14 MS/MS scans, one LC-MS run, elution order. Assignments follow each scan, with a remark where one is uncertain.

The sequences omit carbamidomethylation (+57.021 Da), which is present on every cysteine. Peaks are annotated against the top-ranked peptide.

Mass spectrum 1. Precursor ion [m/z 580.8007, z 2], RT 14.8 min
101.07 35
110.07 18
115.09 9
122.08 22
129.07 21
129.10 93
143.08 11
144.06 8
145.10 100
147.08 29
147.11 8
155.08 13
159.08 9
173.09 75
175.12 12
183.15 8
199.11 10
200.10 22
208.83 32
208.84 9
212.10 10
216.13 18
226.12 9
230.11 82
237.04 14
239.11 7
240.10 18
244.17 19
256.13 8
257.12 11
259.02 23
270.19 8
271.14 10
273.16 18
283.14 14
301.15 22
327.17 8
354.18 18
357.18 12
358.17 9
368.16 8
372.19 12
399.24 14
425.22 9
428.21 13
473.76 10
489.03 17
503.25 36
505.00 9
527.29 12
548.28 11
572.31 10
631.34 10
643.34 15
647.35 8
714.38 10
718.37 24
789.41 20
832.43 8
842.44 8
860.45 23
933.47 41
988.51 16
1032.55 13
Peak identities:
* 147.08 = y_2+ +AG
* 503.25 = y_6+
* 631.34 = y_7+ +K
* 718.37 = y_8+ +S
* 789.41 = y_9+ +A
* 860.45 = y_10+ +A
* 988.51 = y_12+ +GA
* 173.09 = b_2+ +TA
* 230.11 = b_3+ +G
* 301.15 = b_4+ +A
* 372.19 = b_5+ +A
* 129.07 = y_2-H2O+
* 200.10 = y_3-H2O+
* 842.44 = y_10-H2O+
* 155.08 = b_2-H2O+
* 212.10 = b_3-H2O+
* 283.14 = b_4-H2O+
* 354.18 = b_5-H2O+
* 425.22 = b_6-H2O+
* 145.10 = a_2+
* 273.16 = a_4+
* 115.09 = int(AA-CO)
* 143.08 = int(AA)
* 159.08 = int(AS)
* 199.11 = int(PT)
* 216.13 = int(SK)
* 271.14 = int(AGAA)
* 357.18 = int(PTSA)
* 428.21 = int(PTSAA)
What it could be:
- TAGAAASKPTSAAG 99%
Bonds covered: 8 of 13
Order taken from the database: T1-A2, P9-A12, A13-G14

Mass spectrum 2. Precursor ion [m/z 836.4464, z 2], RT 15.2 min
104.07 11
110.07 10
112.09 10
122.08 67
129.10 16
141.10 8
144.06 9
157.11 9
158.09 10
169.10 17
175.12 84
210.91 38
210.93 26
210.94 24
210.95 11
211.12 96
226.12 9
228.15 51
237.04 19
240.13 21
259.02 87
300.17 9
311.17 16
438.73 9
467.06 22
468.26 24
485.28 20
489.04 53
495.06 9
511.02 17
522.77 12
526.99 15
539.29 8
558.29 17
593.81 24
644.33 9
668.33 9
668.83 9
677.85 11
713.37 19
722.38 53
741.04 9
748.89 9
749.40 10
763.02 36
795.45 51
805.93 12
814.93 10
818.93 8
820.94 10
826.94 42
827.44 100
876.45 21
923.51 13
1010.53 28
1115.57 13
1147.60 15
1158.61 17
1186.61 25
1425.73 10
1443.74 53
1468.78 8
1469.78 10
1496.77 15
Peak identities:
* 175.12 = y_1+ +R
* 485.28 = y_5+
* 795.45 = y_9+
* 923.51 = y_10+ +Q
* 1010.53 = y_11+ +S
* 1147.60 = y_12+ +H
* 1443.74 = y_16+
* 722.38 = y_16++
* 228.15 = b_2+ +AR
* 876.45 = b_9+
* 438.73 = b_9++
* 522.77 = b_11++ +PA
* 1115.57 = b_12+ +A
* 558.29 = b_12++
* 1186.61 = b_13+ +A
* 593.81 = b_13++
* 677.85 = b_15++ +PA
* 1425.73 = b_16+ +A
* 713.37 = b_16++
* 1496.77 = b_17+ +A
* 748.89 = b_17++
* 157.11 = y_1-H2O+
* 158.09 = y_1-NH3+
* 300.17 = y_3-NH3+
* 468.26 = y_5-NH3+
* 539.29 = y_6-NH3+
* 211.12 = b_2-NH3+
* 644.33 = b_7-NH3+
* 1158.61 = a_13+
* 1468.78 = a_17+
* 826.94 = parent-H2O++
* 827.44 = parent-NH3++
* 141.10 = int(PA-CO)
* 169.10 = int(PA)
* 226.12 = int(QP)
* 240.13 = int(PAA)
* 311.17 = int(PAAA)
* 110.07 = imm H
* 112.09 = imm R-NH3
* 749.40 = b_17++ M+1
* 1469.78 = a_17+ M+1
What it could be:
- ARPAGAHSQPAAAPAAAR isolated at M+1 99%
Bonds covered: 11 of 17
Order taken from the database: A1-R2, P3-A6, P10-A11, P14-A15

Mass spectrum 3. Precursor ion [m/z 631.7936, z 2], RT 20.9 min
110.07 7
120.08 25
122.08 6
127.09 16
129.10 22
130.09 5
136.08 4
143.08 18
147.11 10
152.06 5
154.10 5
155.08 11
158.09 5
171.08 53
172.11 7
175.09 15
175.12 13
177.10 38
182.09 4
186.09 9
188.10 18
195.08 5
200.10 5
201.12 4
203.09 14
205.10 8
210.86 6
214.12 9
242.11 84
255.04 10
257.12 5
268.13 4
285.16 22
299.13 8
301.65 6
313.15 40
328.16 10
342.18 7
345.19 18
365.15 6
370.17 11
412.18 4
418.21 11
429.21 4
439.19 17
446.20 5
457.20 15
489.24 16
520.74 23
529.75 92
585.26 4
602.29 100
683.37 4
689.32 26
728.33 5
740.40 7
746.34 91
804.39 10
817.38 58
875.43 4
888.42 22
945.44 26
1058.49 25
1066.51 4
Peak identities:
* 175.12 = y_1+ +R
* 345.19 = y_3+ +P(ox)G
* 489.24 = y_5+ +GS
* 602.29 = y_6+ +P(ox)
* 689.32 = y_7+ +S
* 746.34 = y_8+ +G
* 817.38 = y_9+ +A
* 888.42 = y_10+ +A
* 945.44 = y_11+ +G
* 1058.49 = y_12+ +P(ox)
* 529.75 = y_12++
* 205.10 = b_2+ +GF
* 446.20 = b_5+ +P(ox)GA
* 158.09 = y_1-NH3+
* 328.16 = y_3-NH3+
* 585.26 = y_6-NH3+
* 728.33 = y_8-H2O+
* 520.74 = y_12-H2O++
* 177.10 = a_2+
* 418.21 = a_5+
* 143.08 = int(AA)
* 171.08 = int(P(ox)G)
* 200.10 = int(GAA)
* 242.11 = int(P(ox)GA)
* 257.12 = int(GAAG)
* 313.15 = int(P(ox)GAA)
* 370.17 = int(P(ox)GAAG)
* 457.20 = int(P(ox)GAAGS)
* 120.08 = imm F
What it could be:
- GFP(ox)GAAGSP(ox)GSP(ox)GR 75%
- none of these 25%

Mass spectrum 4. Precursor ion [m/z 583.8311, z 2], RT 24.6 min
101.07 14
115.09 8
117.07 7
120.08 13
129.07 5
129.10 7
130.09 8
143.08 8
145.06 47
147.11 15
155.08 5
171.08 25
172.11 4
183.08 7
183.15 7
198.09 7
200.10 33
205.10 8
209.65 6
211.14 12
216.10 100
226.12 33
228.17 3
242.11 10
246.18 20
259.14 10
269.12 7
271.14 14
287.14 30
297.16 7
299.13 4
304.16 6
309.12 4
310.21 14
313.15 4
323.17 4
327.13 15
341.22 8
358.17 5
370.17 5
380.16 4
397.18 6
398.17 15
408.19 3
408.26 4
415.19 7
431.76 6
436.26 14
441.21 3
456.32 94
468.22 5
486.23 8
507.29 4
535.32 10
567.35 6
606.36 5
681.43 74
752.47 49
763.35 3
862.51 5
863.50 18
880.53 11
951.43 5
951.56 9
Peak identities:
* 147.11 = y_1+ +K
* 246.18 = y_2+ +V
* 456.32 = y_4+ +PI
* 681.43 = y_6+ +PQ
* 341.22 = y_6++
* 752.47 = y_7+ +A
* 880.53 = y_8+ +Q
* 951.56 = y_9+ +A
* 145.06 = b_2+ +SG
* 216.10 = b_3+ +A
* 287.14 = b_4+ +A
* 415.19 = b_5+ +Q
* 486.23 = b_6+ +A
* 129.10 = y_1-H2O+
* 130.09 = y_1-NH3+
* 228.17 = y_2-H2O+
* 567.35 = y_5-NH3+
* 863.50 = y_8-NH3+
* 198.09 = b_3-H2O+
* 269.12 = b_4-H2O+
* 397.18 = b_5-H2O+
* 398.17 = b_5-NH3+
* 468.22 = b_6-H2O+
* 117.07 = a_2+
* 259.14 = a_4+
* 115.09 = int(AA-CO)
* 129.07 = int(GA)
* 143.08 = int(AA)
* 172.11 = int(AQ-CO)
* 183.15 = int(PI-CO)
* 200.10 = int(AQ)
* 211.14 = int(PI)
* 226.12 = int(PQ)
* 271.14 = int(AAQ)
* 297.16 = int(QAP)
* 310.21 = int(PIV)
* 323.17 = int(PQP)
* 436.26 = int(PQPI)
* 535.32 = int(PQPIV)
* 101.07 = imm Q
What it could be:
- SGAAQAPQPIVK 99%
Bonds covered: 8 of 11
Order taken from the database: S1-G2, P7-Q8, P9-I10

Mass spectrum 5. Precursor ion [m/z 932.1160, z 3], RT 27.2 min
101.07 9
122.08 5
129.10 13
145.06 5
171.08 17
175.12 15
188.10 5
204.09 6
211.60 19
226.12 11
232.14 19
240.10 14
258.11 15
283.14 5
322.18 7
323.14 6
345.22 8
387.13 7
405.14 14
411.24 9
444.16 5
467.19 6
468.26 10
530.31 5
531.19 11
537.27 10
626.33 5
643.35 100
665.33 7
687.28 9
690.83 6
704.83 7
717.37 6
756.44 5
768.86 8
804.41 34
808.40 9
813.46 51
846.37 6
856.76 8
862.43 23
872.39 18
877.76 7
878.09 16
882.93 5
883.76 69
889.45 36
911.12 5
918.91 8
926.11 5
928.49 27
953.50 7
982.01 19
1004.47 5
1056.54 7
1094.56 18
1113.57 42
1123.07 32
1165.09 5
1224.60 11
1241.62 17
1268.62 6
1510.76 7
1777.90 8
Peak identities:
* 175.12 = y_1+ +R
* 1004.47 = y_20++
* 145.06 = b_2+ +SG
* 1241.62 = b_16-H2O+
* 926.11 = parent-H2O+++
What it could be:
- SGSGGSVAIATSGLGGCGGGGEDSIVRCIR 25%
- AADGSHKVVVVCYYYPSGNVMSSFR isolated at M+1 20%
- none of these 55%

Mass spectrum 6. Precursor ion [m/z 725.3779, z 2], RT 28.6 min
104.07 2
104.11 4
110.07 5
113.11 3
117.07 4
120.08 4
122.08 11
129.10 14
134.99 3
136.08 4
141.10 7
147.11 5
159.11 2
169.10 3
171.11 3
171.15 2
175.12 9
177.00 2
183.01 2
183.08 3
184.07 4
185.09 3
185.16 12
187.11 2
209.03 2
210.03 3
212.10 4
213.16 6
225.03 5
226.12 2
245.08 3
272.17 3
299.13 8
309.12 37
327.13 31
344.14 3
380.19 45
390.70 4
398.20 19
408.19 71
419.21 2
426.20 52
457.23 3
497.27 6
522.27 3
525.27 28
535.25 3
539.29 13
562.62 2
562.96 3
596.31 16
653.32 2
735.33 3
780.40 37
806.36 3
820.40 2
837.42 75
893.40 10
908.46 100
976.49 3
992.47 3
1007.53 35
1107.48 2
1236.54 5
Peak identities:
* 175.12 = y_1+ +R
* 272.17 = y_2+ +P
* 539.29 = y_5+ +PP(ox)G
* 596.31 = y_6+ +G
* 780.40 = y_8+ +P(ox)A
* 390.70 = y_8++
* 837.42 = y_9+ +G
* 419.21 = y_9++
* 908.46 = y_10+ +A
* 1007.53 = y_11+ +V
* 522.27 = y_5-NH3+
* 820.40 = y_9-NH3+
* 183.08 = b_2-NH3+
* 327.13 = b_4-NH3+
* 426.20 = b_5-NH3+
* 525.27 = b_6-NH3+
* 653.32 = b_8-NH3+
* 159.11 = int(SV-CO)
* 169.10 = int(SV-H2O)
* 171.11 = int(VA)
* 185.09 = int(P(ox)A)
* 187.11 = int(SV)
* 226.12 = int(AGP)
* 299.13 = int(GP(ox)AG)
What it could be:
- QAGSVVAGP(ox)AGPP(ox)GPR 70%
- none of these 30%

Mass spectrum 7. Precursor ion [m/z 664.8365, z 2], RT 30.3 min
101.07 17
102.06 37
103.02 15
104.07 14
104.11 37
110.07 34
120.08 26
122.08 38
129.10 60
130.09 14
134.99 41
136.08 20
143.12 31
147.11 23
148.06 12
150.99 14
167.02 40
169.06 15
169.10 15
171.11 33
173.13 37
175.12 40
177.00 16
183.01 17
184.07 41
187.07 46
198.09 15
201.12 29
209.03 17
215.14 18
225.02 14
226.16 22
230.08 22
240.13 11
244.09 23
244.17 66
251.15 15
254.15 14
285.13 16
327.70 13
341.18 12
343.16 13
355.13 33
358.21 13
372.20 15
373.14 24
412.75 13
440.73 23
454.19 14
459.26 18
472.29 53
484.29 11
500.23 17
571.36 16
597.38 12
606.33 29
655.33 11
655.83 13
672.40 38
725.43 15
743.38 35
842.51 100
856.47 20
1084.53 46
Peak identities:
* 147.11 = y_1+ +K
* 244.17 = y_2+ +P
* 358.21 = y_3+ +N
* 459.26 = y_4+ +T
* 606.33 = y_5+ +F
* 743.38 = y_6+ +H
* 372.20 = y_6++
* 856.47 = y_7+ +I
* 187.07 = b_2+ +EG
* 244.09 = b_3+ +G
* 373.14 = b_4+ +E
* 129.10 = y_1-H2O+
* 130.09 = y_1-NH3+
* 226.16 = y_2-H2O+
* 341.18 = y_3-NH3+
* 169.06 = b_2-H2O+
* 355.13 = b_4-H2O+
* 454.19 = b_5-H2O+
* 102.06 = a_1+
* 655.33 = parent-H2O++
* 343.16 = int(GGEV)
* 500.23 = int(HFTN)
* 110.07 = imm H
* 120.08 = imm F
* 655.83 = parent-H2O++ M+1
What it could be:
- EGGEVIHFTNPK isolated at M+1 99%
Bonds covered: 10 of 11
Order taken from the database: E1-G2

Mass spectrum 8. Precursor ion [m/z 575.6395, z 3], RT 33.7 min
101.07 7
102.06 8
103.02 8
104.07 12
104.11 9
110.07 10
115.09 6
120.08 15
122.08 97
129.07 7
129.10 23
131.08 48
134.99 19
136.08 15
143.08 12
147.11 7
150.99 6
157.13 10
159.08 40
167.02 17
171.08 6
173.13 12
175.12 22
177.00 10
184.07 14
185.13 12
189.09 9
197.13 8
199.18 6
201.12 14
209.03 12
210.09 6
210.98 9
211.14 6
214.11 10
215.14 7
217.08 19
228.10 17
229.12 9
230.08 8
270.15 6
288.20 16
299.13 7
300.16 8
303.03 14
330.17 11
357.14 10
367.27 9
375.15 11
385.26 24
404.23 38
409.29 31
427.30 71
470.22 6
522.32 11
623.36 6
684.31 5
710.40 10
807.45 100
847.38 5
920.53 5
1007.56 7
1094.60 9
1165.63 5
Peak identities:
* 175.12 = y_1+ +R
* 288.20 = y_2+ +I
* 385.26 = y_3+ +P
* 522.32 = y_4+ +H
* 623.36 = y_5+ +T
* 710.40 = y_6+ +S
* 807.45 = y_7+ +P
* 404.23 = y_7++
* 920.53 = y_8+ +L
* 1007.56 = y_9+ +S
* 1094.60 = y_10+ +S
* 1165.63 = y_11+ +A
* 159.08 = b_2+ +SA
* 375.15 = b_4+ +TD
* 357.14 = b_4-H2O+
* 470.22 = b_5-H2O+
* 131.08 = a_2+
* 300.16 = int(DLA)
* 330.17 = int(TDL)
* 110.07 = imm H
What it could be:
- SATDLAASSLPSTHPIR isolated at M+1 99%
Bonds covered: 13 of 16
Order taken from the database: S1-A2, T3-D4, L5-A6

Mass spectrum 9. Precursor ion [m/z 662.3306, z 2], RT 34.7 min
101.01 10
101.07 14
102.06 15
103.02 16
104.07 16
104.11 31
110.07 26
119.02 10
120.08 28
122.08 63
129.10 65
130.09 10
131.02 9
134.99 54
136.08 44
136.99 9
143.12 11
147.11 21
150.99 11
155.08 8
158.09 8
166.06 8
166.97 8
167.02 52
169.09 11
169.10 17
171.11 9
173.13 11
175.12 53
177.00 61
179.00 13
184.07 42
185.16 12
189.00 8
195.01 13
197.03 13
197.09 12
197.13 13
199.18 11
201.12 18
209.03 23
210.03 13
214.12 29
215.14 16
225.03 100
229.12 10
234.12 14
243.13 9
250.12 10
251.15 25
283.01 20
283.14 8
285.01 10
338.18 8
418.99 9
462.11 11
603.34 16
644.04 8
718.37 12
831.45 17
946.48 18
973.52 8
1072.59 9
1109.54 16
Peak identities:
* 175.12 = y_1+ +R
* 603.34 = y_4+ +NWK
* 718.37 = y_5+ +D
* 831.45 = y_6+ +L
* 946.48 = y_7+ +D
* 1109.54 = y_8+ +Y
* 214.12 = b_2+ +VN
* 158.09 = y_1-NH3+
* 197.09 = b_2-NH3+
* 136.08 = imm Y
What it could be:
- VNYDLDNWKR isolated at M+1 99%
Bonds covered: 6 of 9
Order taken from the database: V1-N2, N7-K9

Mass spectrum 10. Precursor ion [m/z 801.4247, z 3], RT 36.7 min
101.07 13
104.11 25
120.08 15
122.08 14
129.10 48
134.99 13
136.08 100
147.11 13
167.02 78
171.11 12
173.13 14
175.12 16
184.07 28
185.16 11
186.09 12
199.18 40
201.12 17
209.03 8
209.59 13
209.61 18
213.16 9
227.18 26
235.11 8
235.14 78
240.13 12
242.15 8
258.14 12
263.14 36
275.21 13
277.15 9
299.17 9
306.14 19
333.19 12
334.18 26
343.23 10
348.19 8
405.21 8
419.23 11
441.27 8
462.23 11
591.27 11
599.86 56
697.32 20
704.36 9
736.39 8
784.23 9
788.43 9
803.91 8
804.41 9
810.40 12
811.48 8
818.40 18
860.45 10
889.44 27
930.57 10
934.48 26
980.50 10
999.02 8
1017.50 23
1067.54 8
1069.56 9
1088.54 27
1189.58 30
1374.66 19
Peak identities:
* 147.11 = y_1+ +K
* 275.21 = y_2+ +K
* 803.91 = y_15++
* 860.45 = y_16++ +L
* 1069.56 = y_20++
* 263.14 = b_2+ +YV
* 334.18 = b_3+ +A
* 405.21 = b_4+ +A
* 129.10 = y_1-H2O+
* 235.14 = a_2+
* 242.15 = int(VAA)
* 306.14 = int(AAY)
* 343.23 = int(TIK)
* 348.19 = int(AYL)
* 419.23 = int(AAYL)
* 101.07 = imm Q
* 136.08 = imm Y
* 804.41 = y_15++ M+1
What it could be:
- YVAAYLLASM(ox)GGQEPTKDTIKK isolated at M+2 90%
Bonds covered: 7 of 21
Order taken from the database: Y1-V2, Y5-L6, A8-I20

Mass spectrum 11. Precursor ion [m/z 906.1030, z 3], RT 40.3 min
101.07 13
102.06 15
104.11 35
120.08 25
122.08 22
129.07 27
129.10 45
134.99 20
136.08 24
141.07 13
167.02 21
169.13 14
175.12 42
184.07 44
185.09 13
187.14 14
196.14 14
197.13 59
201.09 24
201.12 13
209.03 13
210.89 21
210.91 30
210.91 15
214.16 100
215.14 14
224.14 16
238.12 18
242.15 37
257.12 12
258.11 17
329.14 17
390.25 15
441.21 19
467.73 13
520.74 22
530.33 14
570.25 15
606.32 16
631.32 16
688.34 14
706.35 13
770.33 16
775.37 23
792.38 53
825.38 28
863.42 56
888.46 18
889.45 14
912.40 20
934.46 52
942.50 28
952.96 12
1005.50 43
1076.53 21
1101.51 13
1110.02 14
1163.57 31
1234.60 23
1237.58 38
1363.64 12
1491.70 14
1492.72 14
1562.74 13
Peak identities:
* 175.12 = y_1+ +R
* 390.25 = y_3+ +SK
* 606.32 = y_5+ +SE
* 792.38 = y_7+ +GE
* 863.42 = y_8+ +A
* 934.46 = y_9+ +A
* 467.73 = y_9++
* 1005.50 = y_10+ +A
* 1076.53 = y_11+ +A
* 1163.57 = y_12+ +S
* 1234.60 = y_13+ +A
* 1363.64 = y_14+ +E
* 1491.70 = y_16+ +GA
* 1562.74 = y_17+ +A
* 952.96 = y_21++
* 1110.02 = y_24++ +GQE
* 1237.58 = y_27++ +PSA
* 825.38 = y_27+++
* 242.15 = b_2+ +QL
* 1101.51 = y_24-NH3++
* 224.14 = b_2-H2O+
* 101.07 = a_1+
* 214.16 = a_2+
* 129.07 = int(AG)
* 185.09 = int(PS)
* 201.09 = int(EA)
* 257.12 = int(AGQ)
* 258.11 = int(QE)
* 329.14 = int(QEA)
* 441.21 = int(PSAGQ)
* 570.25 = int(PSAGQE)
* 102.06 = imm E
* 1492.72 = y_16+ M+1
What it could be:
- QLPSAGQEAEAAAGAEASAAAAGESESKR isolated at M+1 99%
Bonds covered: 16 of 28
Order taken from the database: Q1-L2, P3-A5, G6-E8, A9-A12, G14-A15, G23-E24, S25-E26, S27-K28

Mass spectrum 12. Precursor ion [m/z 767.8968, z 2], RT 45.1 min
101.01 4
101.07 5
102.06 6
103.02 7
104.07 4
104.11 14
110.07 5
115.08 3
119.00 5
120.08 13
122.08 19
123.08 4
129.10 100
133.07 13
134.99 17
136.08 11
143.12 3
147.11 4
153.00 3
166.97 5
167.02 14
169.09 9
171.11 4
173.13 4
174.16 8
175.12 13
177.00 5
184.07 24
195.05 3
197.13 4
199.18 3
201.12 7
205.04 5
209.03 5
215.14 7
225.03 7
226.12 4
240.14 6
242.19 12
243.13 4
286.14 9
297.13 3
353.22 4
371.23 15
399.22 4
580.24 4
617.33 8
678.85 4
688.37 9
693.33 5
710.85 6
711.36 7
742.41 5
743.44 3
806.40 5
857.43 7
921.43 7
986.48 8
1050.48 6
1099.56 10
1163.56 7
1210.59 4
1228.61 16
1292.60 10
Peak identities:
* 175.12 = y_1+ +R
* 580.24 = y_4+ +EM(ox)E
* 693.33 = y_5+ +L
* 806.40 = y_6+ +L
* 921.43 = y_7+ +D
* 1050.48 = y_8+ +E
* 1163.56 = y_9+ +L
* 1292.60 = y_10+ +E
* 710.85 = y_11++ +K
* 242.19 = b_2+ +IK
* 371.23 = b_3+ +E
* 742.41 = y_6-CH4SO+
* 857.43 = y_7-CH4SO+
* 986.48 = y_8-CH4SO+
* 1099.56 = y_9-CH4SO+
* 1228.61 = y_10-CH4SO+
* 678.85 = y_11-CH4SO++
* 353.22 = b_3-H2O+
* 711.36 = b_6-NH3+
* 102.06 = imm E
What it could be:
- IKELEDLLEM(ox)ER isolated at M+1 99%
Bonds covered: 9 of 11
Order taken from the database: E9-E11

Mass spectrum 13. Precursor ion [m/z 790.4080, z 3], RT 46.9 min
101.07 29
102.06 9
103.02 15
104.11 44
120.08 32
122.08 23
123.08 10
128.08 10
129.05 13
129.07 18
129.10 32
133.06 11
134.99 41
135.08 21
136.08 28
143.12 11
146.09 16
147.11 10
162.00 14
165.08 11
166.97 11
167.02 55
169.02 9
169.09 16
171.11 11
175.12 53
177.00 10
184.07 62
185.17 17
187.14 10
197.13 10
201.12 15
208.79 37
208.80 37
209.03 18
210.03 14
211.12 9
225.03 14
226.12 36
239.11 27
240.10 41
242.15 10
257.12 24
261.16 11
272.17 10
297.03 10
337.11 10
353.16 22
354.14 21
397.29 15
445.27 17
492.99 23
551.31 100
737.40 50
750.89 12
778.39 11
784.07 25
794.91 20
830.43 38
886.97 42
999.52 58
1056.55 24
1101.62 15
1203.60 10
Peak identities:
* 175.12 = y_1+ +R
* 445.27 = y_7++
* 1101.62 = y_9+ +PD
* 551.31 = y_9++
* 737.40 = y_13++
* 794.91 = y_14++ +D
* 830.43 = y_15++ +A
* 886.97 = y_16++ +L
* 999.52 = y_18++ +PQ
* 1056.55 = y_19++ +N
* 257.12 = b_2+ +QQ
* 239.11 = b_2-H2O+
* 240.10 = b_2-NH3+
* 353.16 = b_3-H2O+
* 354.14 = b_3-NH3+
* 101.07 = a_1+
* 784.07 = parent-H2O+++
* 143.12 = int(AV-CO)
* 171.11 = int(AV)
* 226.12 = int(PQ)
* 242.15 = int(QL)
* 120.08 = imm F
What it could be:
- QQNPQLADAVSDPDRFAQLVR isolated at M+1 90%
Bonds covered: 9 of 20
Order taken from the database: P4-Q5, A9-D12, P13-D14, R15-V20

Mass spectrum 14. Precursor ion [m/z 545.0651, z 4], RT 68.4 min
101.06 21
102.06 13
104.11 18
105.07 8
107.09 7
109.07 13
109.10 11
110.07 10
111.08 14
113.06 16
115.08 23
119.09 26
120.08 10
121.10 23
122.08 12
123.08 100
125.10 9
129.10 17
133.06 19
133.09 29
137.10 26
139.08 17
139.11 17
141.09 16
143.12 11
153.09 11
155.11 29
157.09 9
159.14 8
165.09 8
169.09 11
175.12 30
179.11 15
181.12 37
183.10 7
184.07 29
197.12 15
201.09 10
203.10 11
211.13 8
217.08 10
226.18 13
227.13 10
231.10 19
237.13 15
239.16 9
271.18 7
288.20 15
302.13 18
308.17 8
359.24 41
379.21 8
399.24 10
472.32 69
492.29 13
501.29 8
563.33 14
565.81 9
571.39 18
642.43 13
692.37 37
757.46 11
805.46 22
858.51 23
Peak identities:
* 175.12 = y_1+ +R
* 288.20 = y_2+ +I
* 359.24 = y_3+ +A
* 472.32 = y_4+ +L
* 571.39 = y_5+ +V
* 642.43 = y_6+ +A
* 757.46 = y_7+ +D
* 858.51 = y_8+ +T
* 237.13 = b_2+ +VH
* 308.17 = b_3+ +A
* 379.21 = b_4+ +A
* 492.29 = b_5+ +L
* 563.33 = b_6+ +A
* 692.37 = b_7+ +E
* 805.46 = b_8+ +L
* 271.18 = y_2-NH3+
* 501.29 = b_10-H2O++
* 565.81 = b_11-H2O++
* 302.13 = int(TEA)
* 102.06 = imm E
* 110.07 = imm H
What it could be:
- VHAALAELLTEAVTDAVLAIR isolated at M+1 99%
Bonds covered: 15 of 20
Order taken from the database: V1-H2, L9-V13

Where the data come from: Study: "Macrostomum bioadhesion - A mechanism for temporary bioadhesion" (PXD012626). The sample is from Macrostomum lignano. Experimental condition: strain: DV1. Protein digestion was performed with trypsin. Peptides were fragmented with HCD and the spectra were recorded on Q Exactive.